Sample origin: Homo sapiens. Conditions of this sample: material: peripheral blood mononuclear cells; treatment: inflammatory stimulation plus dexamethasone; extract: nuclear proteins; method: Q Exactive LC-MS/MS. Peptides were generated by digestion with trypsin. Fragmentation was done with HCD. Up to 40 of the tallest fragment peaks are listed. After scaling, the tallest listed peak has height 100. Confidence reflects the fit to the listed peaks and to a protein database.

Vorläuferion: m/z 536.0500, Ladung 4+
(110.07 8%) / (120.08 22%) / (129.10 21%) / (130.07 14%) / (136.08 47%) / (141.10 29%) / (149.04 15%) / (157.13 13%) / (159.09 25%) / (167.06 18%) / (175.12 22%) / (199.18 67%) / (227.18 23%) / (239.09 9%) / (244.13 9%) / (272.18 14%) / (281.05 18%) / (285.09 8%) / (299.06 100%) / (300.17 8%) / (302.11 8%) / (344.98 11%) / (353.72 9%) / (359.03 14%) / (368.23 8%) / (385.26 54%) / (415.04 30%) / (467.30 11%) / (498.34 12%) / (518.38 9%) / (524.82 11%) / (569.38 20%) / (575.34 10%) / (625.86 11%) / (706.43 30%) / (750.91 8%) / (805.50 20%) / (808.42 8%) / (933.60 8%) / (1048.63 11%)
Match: LIIWDSYTTN[+0.9840]KVHAIPLR
Conf.: confident
Alternative assignments: none in contention
Modifications: deamidation on N10
Elemental formula: C100H157N25O27
Precursor mass error: +1.3 ppm
Matched intensity: 58%
Stretches of unproven order: I3-W4, S6-Y7, P16-L17
Fragment matches: 110.07: immonium H, 136.08: immonium Y, 159.09: immonium W, 175.12: y(1), 199.18: a(2), 227.18: b(2), 244.13: internal-N[+0.9840]K, 272.18: internal-IW-CO, 300.17: internal-IW, 302.11: internal-WD, 353.72: y(6)^2+, 368.23: y(3)-NH3, 385.26: y(3), 467.30: y(8)^2+, 498.34: y(4), 524.82: y(9)^2+, 569.38: y(5), 575.34: y(10)^2+, 625.86: y(11)^2+, 706.43: y(6), 750.91: y(13)^2+, 805.50: y(7), 808.42: y(14)^2+, 933.60: y(8), 1048.63: y(9)